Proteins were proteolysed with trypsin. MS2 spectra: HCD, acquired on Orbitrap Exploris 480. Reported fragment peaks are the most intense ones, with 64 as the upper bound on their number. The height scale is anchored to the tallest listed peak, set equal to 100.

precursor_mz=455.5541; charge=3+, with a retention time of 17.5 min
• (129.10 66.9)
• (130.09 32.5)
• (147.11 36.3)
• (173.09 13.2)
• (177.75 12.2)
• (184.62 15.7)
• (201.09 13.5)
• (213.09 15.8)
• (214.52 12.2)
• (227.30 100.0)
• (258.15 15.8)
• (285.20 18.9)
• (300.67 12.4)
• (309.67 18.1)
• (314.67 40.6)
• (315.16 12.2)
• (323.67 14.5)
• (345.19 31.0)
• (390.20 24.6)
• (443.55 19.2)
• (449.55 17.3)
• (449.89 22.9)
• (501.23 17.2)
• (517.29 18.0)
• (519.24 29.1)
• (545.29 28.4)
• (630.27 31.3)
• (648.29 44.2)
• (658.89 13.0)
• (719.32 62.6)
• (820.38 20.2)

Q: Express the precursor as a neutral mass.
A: 1363.640 Da, from (m/z − 1.00728) × 3.

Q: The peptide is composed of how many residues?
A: The peptide has 11 residues.

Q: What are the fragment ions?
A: y1 = 147.11 | y3 = 390.20 | y4 = 519.24 | y5 = 648.29 | y6 = 719.32 | y7 = 820.38 | b2 = 285.20 | b4 = 545.29 | b5++ = 323.67 | y1-H2O = 129.10 | y1-NH3 = 130.09 | y2-H2O = 258.15 | y4-H2O = 501.23 | y5-H2O = 630.27 | b5-H2O++ = 314.67 | a4 = 517.29 | precursor-H2O+++ = 449.55 | int. TA = 173.09 | int. AE = 201.09 | precursor-H2O+++ M+1 = 449.89

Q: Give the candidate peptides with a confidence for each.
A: RKMETAEENEK
Assignment confidence: high, 99%